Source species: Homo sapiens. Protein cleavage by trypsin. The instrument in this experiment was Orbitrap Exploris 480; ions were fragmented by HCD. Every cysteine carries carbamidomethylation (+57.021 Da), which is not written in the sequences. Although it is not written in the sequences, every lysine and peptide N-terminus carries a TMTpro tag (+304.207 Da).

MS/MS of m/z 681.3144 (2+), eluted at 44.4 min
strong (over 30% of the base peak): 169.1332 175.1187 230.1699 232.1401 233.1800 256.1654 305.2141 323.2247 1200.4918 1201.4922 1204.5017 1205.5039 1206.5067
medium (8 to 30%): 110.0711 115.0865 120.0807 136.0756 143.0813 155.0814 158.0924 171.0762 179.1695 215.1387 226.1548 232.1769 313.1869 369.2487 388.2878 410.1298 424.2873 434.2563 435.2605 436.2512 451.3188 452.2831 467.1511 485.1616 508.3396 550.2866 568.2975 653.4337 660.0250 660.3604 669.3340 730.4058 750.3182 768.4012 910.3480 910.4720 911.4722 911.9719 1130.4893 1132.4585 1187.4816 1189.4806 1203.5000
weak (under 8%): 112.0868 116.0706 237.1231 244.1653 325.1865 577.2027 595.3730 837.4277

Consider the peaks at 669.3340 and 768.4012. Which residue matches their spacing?
It works out to 99.0672, which fits valine (V) (residue mass 99.0684).

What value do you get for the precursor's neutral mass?
First m/z − 1.00728, then × 2: 1360.614 Da.

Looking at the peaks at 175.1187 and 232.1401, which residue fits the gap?
Here the gap is 57.0214, a match for glycine (G) with its residue mass of 57.0215.

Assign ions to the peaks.
- 112.0868: imm(R-NH3)
- 120.0807: imm(F)
- 158.0924: y1-NH3
- 175.1187: y1
- 232.1401: y2
- 305.2141: whole tag
- 424.2873: a1
- 452.2831: b1
- 577.2027: y5-NH3
- 669.3340: b3
- 750.3182: y7
- 768.4012: b4
- 910.3480: y8
- 1130.4893: b7

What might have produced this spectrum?
FCGVCSDGR
ID confidence: 0.99

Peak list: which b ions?
b1, b3, b4 and b7.

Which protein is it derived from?
CCN family member 3 (CCN3, P48745), residues 291 to 299.

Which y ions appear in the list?
y1, y2, y7 and y8.

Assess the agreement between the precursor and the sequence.
The calculated m/z is 681.3167, so the error is -3.4 ppm.